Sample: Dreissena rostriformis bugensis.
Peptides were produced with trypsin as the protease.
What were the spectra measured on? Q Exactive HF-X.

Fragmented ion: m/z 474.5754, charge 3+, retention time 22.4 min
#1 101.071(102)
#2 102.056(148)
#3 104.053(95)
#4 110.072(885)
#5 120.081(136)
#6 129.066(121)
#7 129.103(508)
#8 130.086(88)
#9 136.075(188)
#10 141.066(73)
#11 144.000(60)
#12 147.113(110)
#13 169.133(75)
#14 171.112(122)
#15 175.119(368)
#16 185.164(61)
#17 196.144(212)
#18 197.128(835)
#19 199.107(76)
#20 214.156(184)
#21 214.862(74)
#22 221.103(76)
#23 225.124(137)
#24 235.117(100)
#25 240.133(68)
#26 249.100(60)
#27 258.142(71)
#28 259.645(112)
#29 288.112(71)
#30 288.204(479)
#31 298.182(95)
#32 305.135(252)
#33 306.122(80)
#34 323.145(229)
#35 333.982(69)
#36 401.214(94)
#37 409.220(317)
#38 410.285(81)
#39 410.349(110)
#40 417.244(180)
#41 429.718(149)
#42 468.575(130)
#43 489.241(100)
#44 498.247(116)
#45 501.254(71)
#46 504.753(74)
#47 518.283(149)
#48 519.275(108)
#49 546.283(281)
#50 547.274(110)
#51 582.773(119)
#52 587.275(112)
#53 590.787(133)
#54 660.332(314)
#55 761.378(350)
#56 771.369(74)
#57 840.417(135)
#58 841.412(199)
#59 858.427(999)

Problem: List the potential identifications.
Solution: QLGQHPTNEELR (confidence 0.99)

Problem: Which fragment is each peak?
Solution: y7 858.427, immonium H 110.072, y2 288.204, y1 175.119, y6 761.378, b4-H2O 409.220, y5 660.332, y4 546.283, int GQH 323.145, y7-NH3 841.412, a2 214.156, y3 417.244, y7^2 429.718, immonium E 102.056, b2-NH3 225.124, y7-H2O 840.417, y10^2 590.787, precursor-H2O^3 468.575, int LG 171.112, y8^2 498.247, a1 101.071, int HP 235.117, y8-H2O^2 489.241, int PT 199.107

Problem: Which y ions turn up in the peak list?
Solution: y1, y2, y3, y4, y5, y6, y7, y8 and y10.

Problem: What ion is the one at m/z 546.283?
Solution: The peak at m/z 546.283 is y4: the last 4 residues (EELR), charge 1+.

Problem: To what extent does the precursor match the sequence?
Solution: m/z calculated: 474.5759. Resulting error: -1.1 ppm.